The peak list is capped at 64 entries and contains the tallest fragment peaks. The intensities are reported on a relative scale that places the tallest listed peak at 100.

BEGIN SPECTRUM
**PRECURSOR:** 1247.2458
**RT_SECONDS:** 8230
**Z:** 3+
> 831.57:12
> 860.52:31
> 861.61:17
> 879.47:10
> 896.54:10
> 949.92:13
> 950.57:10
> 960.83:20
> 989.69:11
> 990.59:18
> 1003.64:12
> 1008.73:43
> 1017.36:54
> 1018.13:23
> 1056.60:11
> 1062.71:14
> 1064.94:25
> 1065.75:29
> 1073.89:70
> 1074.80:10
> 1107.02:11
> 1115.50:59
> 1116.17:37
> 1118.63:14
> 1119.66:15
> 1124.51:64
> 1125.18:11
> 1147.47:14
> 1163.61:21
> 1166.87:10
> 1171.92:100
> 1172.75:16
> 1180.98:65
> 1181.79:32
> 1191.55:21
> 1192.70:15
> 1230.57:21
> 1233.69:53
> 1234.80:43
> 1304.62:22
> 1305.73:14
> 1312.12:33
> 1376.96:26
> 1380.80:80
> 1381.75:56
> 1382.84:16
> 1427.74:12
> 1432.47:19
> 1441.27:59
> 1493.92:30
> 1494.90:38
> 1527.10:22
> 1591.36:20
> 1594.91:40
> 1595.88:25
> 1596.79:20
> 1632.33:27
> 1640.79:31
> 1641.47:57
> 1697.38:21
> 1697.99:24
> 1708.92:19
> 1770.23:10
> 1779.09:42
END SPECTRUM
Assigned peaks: y(7) 860.52; y(8) 989.69; y(9) 1118.63; y(10) 1233.69; y(11) 1380.80; y(12) 1493.92; y(13) 1594.91; y(28)^3 1125.18; b(9) 1062.71; b(10) 1191.55; b(11) 1304.62; b(14)^2 831.57; b(16)^2 960.83; b(17)^2 1017.36; b(18)^2 1073.89; b(20)^2 1180.98; a(10) 1163.61; y(7) 13C 861.61; b(10) 13C 1192.70; y(10) 13C 1234.80; b(11) 13C 1305.73; y(11) 13C 1381.75; y(13) 13C 1595.88
First choice: TEHNHDSQLEINNEEELLTLFDEEGNEVLYR(+10) - 0.90
Calculated mass: 3738.7161 Da | Mass error: -0.1 ppm | Explained intensity: 40% | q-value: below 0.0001 | Source protein: UPF0473 protein NWMN_1516 (NWMN_1516, A6QHF6) | Residues: 2-32 | Observed mass: 3738.716 Da

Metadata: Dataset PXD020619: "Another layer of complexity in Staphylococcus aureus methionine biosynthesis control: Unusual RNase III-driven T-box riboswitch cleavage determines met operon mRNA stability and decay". Species of origin: Staphylococcus aureus subsp. aureus str. Newman. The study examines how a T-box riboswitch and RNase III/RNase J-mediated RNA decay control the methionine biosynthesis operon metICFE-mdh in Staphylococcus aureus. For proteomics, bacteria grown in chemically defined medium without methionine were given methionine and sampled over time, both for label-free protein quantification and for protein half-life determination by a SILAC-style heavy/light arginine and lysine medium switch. Protease for the digest: trypsin. Frag. method: CID. Fragment tolerance: 0.5 m/z.